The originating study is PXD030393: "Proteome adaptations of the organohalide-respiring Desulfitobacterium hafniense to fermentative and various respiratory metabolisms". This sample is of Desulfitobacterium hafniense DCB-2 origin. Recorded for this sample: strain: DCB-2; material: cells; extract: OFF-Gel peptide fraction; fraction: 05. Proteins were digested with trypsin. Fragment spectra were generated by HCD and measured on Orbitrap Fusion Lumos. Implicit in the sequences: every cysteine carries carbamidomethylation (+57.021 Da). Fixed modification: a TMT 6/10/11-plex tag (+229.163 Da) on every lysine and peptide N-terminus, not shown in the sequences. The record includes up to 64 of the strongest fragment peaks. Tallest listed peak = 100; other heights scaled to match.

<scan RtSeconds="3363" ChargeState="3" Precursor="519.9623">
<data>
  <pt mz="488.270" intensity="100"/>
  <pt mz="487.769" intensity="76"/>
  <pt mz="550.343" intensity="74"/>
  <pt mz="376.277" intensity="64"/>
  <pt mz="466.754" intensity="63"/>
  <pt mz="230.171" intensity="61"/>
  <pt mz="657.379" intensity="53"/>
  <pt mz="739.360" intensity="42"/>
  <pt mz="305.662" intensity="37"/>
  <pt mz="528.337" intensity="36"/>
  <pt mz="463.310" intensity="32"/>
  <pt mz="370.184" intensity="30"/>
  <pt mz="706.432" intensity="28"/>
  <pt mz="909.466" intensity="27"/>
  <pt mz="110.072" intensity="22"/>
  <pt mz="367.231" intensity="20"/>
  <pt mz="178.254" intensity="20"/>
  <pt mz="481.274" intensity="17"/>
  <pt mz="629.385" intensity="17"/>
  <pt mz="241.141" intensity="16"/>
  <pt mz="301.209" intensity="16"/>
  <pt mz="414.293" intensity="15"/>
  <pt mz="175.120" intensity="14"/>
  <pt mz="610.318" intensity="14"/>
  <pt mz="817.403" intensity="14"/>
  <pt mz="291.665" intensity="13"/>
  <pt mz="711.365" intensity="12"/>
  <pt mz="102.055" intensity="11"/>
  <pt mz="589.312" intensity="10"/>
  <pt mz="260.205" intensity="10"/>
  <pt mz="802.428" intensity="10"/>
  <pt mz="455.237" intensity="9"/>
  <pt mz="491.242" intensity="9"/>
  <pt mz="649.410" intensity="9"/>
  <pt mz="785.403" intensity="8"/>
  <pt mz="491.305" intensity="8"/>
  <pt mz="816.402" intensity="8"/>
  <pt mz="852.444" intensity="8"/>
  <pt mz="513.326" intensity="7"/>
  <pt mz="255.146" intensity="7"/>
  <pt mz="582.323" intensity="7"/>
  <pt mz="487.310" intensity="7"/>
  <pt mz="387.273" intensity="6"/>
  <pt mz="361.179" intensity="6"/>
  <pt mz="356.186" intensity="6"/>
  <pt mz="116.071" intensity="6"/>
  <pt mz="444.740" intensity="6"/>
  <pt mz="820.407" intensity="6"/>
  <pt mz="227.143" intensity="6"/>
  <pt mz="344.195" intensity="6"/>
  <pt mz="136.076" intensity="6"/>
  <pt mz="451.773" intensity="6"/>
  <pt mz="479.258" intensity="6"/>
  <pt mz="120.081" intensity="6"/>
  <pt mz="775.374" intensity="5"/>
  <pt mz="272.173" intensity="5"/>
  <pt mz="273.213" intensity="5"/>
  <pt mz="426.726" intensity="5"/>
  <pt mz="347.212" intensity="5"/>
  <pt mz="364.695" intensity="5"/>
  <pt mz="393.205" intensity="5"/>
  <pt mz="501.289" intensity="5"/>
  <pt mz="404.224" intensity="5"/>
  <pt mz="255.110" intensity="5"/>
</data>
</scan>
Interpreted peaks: 102.055 (E immonium) | 110.072 (H immonium) | 230.171 (intact tag) | 241.141 (b2^2+) | 305.662 (b3^2+) | 361.179 (b4-18^2+) | 367.231 (b1) | 370.184 (b4^2+) | 376.277 (y1) | 426.726 (b5^2+) | 455.237 (b6^2+) | 463.310 (y2) | 481.274 (b2) | 550.343 (y3) | 582.323 (a3) | 610.318 (b3) | 649.410 (y4) | 706.432 (y5) | 711.365 (a4) | 739.360 (b4) | 852.444 (b5) | 909.466 (b6)
Candidates:
#1 HNEELGVSSK [confident, 99%]
Mods: only the fixed ones
Share of listed intensity explained: 47%
Source protein: Uncharacterized protein (Dhaf_2710, B8FWC4)
Observed mass: 1556.865 Da